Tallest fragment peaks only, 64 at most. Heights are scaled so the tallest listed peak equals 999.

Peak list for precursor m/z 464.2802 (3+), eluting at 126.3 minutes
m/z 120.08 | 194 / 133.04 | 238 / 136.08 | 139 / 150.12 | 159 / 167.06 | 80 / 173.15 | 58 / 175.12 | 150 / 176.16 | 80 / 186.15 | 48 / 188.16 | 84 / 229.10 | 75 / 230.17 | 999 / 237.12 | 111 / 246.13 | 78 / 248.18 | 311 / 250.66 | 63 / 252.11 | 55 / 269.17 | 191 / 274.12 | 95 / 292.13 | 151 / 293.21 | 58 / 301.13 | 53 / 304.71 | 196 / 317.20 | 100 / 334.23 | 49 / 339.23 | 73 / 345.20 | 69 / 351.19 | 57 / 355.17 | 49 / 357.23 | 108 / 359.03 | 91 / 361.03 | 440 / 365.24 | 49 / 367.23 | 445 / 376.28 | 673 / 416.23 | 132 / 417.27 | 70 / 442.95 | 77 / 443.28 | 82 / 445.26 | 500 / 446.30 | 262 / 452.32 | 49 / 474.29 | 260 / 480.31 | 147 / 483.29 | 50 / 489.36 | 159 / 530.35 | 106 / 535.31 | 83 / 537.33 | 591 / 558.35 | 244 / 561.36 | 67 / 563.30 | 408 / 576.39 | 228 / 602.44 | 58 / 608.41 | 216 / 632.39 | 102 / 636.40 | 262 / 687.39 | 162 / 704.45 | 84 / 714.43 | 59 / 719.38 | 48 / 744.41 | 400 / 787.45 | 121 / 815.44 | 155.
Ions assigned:
376.28 y1 +K[TMT6plex]
576.39 y3 +LS
704.45 y5 +GA
317.20 b1 +[TMT6plex]-S
445.26 b2 +Q
558.35 b3 +L
687.39 b4 +E
744.41 b5 +G
815.44 b6 +A
417.27 a2
530.35 a3
787.45 a6
230.17 whole tag
Best hit: [TMT6plex]-SQLEGALSK[TMT6plex]
Confidence: 95%
Other possibilities: none
Calculated mass: 1389.8233 Da; Matched intensity: 35%; Precursor neutral mass: 1389.819 Da; Stretches of unproven order: L7-S8

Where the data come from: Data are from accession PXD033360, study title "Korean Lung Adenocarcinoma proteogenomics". Sample from Homo sapiens. Experimental condition: material: lung tissue; clinical group: never-smoker lung adenocarcinoma without EGFR or ALK alteration; extract: tryptic peptides, high-pH reversed-phase fraction, global proteome; fraction: 22. enzyme=trypsin. Fragmentation was carried out by HCD, with Q Exactive as the instrument.